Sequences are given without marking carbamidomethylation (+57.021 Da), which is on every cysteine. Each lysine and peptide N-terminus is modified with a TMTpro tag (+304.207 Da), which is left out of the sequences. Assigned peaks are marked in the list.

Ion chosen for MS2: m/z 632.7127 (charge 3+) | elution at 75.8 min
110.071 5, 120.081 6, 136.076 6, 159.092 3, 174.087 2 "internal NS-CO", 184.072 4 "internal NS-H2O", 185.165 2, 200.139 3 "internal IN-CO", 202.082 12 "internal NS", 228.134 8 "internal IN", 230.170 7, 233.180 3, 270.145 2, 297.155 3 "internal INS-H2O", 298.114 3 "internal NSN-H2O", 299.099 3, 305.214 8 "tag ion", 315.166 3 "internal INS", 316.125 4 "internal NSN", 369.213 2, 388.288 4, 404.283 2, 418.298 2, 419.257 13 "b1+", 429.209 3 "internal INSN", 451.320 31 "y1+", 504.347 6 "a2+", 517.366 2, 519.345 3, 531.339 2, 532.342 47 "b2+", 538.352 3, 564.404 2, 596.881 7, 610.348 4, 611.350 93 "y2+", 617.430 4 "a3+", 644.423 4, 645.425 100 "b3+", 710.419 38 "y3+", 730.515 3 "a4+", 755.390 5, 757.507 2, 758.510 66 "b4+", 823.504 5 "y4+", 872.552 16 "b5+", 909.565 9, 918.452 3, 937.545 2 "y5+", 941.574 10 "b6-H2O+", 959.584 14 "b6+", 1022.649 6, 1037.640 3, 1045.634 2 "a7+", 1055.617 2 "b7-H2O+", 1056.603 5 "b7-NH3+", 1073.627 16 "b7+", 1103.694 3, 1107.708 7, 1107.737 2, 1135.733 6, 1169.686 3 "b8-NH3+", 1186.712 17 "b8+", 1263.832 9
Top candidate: NILINSNLVCK (99%)
PTMs: only the fixed ones
Formula: C71[13C]14H148N18[15N]4O23S
Intensity explained: 81%
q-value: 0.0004
Precursor neutral mass: 1895.116 Da

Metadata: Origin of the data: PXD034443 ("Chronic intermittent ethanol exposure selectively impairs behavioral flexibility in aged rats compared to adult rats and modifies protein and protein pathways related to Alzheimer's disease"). The biological source of the sample is Rattus norvegicus. Experimental condition: material: hippocampus; time: young adult (8 weeks old at start); tmt mix: ethanol gavage and water gavage rats; fraction: 19. The enzyme used for digestion was trypsin. Measured on Q Exactive HF.